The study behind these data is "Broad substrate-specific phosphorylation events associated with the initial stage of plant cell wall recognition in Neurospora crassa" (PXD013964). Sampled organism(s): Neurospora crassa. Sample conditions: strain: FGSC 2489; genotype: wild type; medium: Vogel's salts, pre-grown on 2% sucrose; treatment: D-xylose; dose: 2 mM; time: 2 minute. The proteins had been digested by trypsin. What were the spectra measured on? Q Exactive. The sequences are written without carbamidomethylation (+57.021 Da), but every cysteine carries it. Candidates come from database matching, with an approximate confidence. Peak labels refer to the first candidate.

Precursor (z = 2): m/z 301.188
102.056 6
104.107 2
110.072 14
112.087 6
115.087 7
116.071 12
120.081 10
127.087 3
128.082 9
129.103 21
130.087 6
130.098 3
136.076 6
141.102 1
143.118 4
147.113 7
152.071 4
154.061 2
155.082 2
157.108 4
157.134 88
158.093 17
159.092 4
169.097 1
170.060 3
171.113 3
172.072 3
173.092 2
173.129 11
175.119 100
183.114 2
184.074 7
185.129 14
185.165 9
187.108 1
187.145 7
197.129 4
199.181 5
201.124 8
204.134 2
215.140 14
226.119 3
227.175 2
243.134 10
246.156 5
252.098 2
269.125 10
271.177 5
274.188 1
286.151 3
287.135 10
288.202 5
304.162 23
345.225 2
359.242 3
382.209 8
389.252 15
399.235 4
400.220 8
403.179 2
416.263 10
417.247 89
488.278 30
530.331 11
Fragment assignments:
147.113: y1
417.247: y5
530.331: y6
185.129: b2
129.103: y1-H2O
130.087: y1-NH3
201.124: y2-NH3
271.177: y3-H2O
400.220: y5-NH3
157.134: a2
Potential peptides:
1. ALGAAAK, 0.80